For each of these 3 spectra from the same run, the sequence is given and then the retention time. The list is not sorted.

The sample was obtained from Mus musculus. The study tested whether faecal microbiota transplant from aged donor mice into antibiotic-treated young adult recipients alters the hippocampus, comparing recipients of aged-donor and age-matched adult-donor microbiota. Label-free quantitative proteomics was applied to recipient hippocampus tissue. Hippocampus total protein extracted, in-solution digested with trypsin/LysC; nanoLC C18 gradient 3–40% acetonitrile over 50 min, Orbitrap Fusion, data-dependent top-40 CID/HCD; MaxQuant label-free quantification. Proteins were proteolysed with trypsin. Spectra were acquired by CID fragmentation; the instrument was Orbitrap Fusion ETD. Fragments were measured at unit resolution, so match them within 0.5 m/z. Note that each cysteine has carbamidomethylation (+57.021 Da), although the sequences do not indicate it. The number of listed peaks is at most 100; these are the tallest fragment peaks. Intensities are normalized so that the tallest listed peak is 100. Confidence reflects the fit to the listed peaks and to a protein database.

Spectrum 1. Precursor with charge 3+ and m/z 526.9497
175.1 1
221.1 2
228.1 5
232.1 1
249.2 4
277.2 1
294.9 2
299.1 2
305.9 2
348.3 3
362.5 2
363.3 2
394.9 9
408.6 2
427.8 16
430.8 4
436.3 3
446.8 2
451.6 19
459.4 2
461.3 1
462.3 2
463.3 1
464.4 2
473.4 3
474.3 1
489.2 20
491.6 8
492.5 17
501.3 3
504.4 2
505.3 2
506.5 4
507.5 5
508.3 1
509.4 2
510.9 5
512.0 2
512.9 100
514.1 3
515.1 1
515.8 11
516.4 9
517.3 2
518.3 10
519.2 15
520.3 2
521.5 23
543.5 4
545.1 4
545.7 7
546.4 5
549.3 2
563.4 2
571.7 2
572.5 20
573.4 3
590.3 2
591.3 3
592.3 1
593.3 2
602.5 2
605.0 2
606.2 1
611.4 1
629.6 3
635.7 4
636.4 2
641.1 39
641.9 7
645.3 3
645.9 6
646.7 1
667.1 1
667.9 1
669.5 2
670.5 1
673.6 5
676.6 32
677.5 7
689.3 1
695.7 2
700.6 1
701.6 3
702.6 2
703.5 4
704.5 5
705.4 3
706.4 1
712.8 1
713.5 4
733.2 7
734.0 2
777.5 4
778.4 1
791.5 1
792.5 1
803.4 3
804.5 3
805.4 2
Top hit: [+43.0058]-ALAHLLEAERQER
Match probability: 85%
Marked peaks: y10^2 at 641.1, y11^2 at 676.6, y9^2 at 572.5, y12^3 at 489.2, y11^3 at 451.6, y10^3 at 427.8, y8^2 at 515.8, y6^2 at 394.9, b2 at 228.1, b4 at 436.3, b3 at 299.1
tR = 53.8 min

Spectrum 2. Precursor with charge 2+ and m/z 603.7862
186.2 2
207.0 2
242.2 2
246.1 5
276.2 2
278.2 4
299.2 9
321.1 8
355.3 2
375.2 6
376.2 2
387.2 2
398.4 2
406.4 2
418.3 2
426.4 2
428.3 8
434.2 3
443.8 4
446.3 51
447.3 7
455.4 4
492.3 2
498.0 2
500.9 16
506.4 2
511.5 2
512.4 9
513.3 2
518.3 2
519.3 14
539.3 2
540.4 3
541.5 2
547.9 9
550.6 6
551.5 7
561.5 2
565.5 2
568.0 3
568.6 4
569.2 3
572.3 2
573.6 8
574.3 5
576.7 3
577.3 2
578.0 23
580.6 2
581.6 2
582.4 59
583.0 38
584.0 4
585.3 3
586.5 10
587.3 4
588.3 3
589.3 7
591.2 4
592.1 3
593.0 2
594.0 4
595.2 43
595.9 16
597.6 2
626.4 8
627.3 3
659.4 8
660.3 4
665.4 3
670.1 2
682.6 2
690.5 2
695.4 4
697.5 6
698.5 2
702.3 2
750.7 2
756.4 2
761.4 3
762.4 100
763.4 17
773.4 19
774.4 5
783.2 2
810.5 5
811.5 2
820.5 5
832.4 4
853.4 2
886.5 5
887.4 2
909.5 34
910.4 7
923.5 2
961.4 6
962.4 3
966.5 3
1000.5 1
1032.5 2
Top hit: [+43.0058]-YNLNFHEAR
Match probability: 90%
Marked peaks: prec-H2O^2 at 595.2, y6 at 773.4, y8^2 at 500.9, y4 at 512.4, y5 at 659.4, b2 at 321.1, y3 at 375.2, b7 at 961.4, y7 at 886.5, y6 iso1 at 774.4, y2 at 246.1, b6 at 832.4, y5 iso1 at 660.3, b5 at 695.4, b3 at 434.2, b7 iso1 at 962.4, y3 iso1 at 376.2, y7 iso1 at 887.4, y4 iso1 at 513.3
tR = 40.5 min

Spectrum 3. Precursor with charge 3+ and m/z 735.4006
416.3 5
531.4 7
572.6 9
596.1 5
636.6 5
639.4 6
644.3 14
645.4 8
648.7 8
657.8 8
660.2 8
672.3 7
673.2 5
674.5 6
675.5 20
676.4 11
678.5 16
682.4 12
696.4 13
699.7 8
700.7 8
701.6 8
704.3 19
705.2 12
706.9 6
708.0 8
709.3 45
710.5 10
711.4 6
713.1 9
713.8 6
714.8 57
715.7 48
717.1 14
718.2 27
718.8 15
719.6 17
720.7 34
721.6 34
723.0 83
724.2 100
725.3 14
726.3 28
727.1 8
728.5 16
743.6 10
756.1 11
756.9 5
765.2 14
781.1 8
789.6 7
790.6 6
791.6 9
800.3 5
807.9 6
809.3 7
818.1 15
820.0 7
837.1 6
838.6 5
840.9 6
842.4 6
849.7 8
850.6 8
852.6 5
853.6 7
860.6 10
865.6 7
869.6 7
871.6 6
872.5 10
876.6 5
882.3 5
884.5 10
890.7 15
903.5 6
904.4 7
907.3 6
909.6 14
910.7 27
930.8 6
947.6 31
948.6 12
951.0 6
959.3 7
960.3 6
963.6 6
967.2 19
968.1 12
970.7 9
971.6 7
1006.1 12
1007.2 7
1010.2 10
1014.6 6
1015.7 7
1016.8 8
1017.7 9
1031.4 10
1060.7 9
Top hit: [+43.0058]-QVGNKTECALLGFVLDLKR
Match probability: 85%
Marked peaks: y8 at 947.6, y14^2 at 818.1, y7 at 890.7, y5 at 644.3, y8 iso1 at 948.6, y7-H2O at 872.5, y6 at 743.6, b9 at 1031.4, y9 at 1060.7, b14^2 at 781.1, b12^2 at 657.8, y5 iso1 at 645.4, y4 at 531.4, b7 at 800.3, y3 at 416.3
tR = 68.4 min